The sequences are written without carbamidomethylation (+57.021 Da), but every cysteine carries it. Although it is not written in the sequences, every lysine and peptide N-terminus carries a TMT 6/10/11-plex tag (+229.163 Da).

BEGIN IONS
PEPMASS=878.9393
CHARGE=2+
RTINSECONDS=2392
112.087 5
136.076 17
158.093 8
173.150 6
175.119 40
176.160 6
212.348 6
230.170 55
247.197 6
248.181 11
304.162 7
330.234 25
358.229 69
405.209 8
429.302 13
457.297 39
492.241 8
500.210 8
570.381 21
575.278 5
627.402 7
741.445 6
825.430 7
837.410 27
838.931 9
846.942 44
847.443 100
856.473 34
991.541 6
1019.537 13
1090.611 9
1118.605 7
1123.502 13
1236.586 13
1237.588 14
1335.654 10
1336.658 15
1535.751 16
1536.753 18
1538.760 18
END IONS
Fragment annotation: y1 +R = 175.119, y2 +E = 304.162, y3 +T = 405.209, y4 +S = 492.241, b1 +Q = 358.229, b2 +V = 457.297, b3 +L = 570.381, b4 +G = 627.402, b5 +N = 741.445, b6 +D = 856.473, b7 +Y = 1019.537, b8 +V = 1118.605, y1-NH3 = 158.093, y5-CH4SO = 575.278, y7-CH4SO = 837.410, y8-NH3^2 = 500.210, y10-CH4SO = 1123.502, y11-CH4SO = 1236.586, b10-NH3 = 1335.654, a1 = 330.234, a2 = 429.302, a7 = 991.541, a8 = 1090.611, parent-CH4SO^2 = 846.942, imm. R-NH3 = 112.087, imm. Y = 136.076, whole tag = 230.170, y11-CH4SO M+1 = 1237.588, b10-NH3 M+1 = 1336.658
Peptide matches:
- QVLGNDYVM[Oxidation]STER, 99%
Molecular formula: C71[13C]4H122N19[15N]O26S
Calculated monoisotopic mass: 1755.8664 Da
Mass error: -1.4 ppm
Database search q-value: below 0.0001
Source protein: Phycobilisome rod linker polypeptide (Synpcc7942_1049, Q31PE0)
Position in protein: 42-54
Taxon: Synechococcus elongatus
Precursor neutral mass: 1755.864 Da

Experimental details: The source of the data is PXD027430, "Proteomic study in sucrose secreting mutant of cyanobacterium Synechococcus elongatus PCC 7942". Sample organism: Synechococcus elongatus PCC 7942 = FACHB-805. Recorded for this sample: strain: PCC 7942. Cleavage enzyme: trypsin. MS used: Q Exactive HF.